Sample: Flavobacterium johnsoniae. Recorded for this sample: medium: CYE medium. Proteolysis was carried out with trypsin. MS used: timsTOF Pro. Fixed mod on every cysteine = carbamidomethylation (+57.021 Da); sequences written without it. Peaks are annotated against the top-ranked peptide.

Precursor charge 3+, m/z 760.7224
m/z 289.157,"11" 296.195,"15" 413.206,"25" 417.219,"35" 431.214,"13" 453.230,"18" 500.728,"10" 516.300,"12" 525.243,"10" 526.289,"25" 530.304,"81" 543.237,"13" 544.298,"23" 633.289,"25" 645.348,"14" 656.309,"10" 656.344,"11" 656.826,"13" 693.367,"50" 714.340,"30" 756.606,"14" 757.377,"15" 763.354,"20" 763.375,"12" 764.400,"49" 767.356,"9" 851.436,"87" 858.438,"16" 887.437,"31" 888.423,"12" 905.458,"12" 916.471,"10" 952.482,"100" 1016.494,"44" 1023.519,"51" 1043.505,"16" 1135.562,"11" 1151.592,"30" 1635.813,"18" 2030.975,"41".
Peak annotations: y2 +NR = 289.16, y3 +Q = 417.22, y4 +L = 530.30, y5 +Y = 693.37, y6 +A = 764.40, y7 +S = 851.44, y8 +T = 952.48, y9 +A = 1023.52, y10 +Q = 1151.59, y14 = 1635.81, b4 = 431.21, b5 +I = 544.30, b6 +T = 645.35, b8 +EN = 888.42, b9 +Q = 1016.49, y16-18(2+) = 916.47, b4-18 = 413.21, b5-18 = 526.29, a5 = 516.30
Best candidate: ITESITENQLQATSAYLQNR
Match probability: 99%
Mods: none
Chemical formula: C96H158N28O36
Calculated monoisotopic mass: 2279.1394 Da
Precursor mass error: +2.6 ppm
Matched intensity: 66%
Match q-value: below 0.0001
Taxon: Flavobacterium johnsoniae
Precursor neutral mass: 2279.145 Da
Residues the ladder does not order: I1-S4, E7-N8, N19-R20